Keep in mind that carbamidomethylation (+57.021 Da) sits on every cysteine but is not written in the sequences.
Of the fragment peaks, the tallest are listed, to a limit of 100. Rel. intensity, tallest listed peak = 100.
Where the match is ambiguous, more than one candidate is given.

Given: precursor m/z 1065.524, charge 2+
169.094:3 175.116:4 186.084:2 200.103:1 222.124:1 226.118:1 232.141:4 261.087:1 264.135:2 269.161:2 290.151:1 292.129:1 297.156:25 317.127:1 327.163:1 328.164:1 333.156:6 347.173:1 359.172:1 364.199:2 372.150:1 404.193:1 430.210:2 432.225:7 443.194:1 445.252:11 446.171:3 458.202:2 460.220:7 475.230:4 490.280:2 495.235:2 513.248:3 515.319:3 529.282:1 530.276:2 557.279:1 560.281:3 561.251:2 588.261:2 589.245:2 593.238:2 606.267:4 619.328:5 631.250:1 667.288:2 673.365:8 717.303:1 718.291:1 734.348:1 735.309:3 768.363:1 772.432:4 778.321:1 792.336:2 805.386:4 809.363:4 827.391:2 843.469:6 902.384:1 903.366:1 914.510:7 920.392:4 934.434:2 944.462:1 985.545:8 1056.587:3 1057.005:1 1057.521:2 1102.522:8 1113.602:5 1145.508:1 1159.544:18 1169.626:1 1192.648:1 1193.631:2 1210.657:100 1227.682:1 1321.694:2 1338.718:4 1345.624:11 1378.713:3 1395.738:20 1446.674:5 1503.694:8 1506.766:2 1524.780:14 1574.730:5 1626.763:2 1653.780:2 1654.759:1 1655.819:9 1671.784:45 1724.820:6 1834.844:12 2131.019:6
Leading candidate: AAFGQMEGQPGAAAAVLDNVGR
How sure: 99%
Molecular formula: C90H144N28O30S
Calculated monoisotopic mass: 2129.0324 Da
Observed mass: 2129.033 Da
Assigned peaks:
200.103  int(GAA)
226.118  int(QP)
232.141  y2+
290.151  b3+
297.156  int(PGAA)
317.127  int(GQM)
333.156  int(FGQ)
347.173  b4+
404.193  int(AFGQ)
445.252  y4+
446.171  int(GQME)
458.202  b5-NH3+
475.230  b5+
560.281  y5+
588.261  b6-H2O+
589.245  b6-NH3+
606.267  b6+
673.365  y6+
717.303  b7-H2O+
718.291  b7-NH3+
735.309  b7+
772.432  y7+
792.336  b8+
843.469  y8+
902.384  b9-H2O+
903.366  b9-NH3+
914.510  y9+
920.392  b9+
985.545  y10+
1056.587  y11+
1057.005  p-NH3++
1113.602  y12+
1145.508  b12+
1192.648  y13-H2O+
1193.631  y13-NH3+
1210.657  y13+
1321.694  y14-NH3+
1338.718  y14+
1378.713  y15-NH3+
1395.738  y15+
1506.766  y16-H2O+
1524.780  y16+
1655.819  y17+

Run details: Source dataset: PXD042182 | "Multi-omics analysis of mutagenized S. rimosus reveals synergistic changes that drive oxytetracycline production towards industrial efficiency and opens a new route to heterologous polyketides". The sample is from Streptomyces rimosus subsp. rimosus. Conditions of this sample: material: cells. The digesting enzyme was trypsin. Measured on Q Exactive HF. Processing: isotope clusters collapsed and converted to charge 1; other peaks left as measured.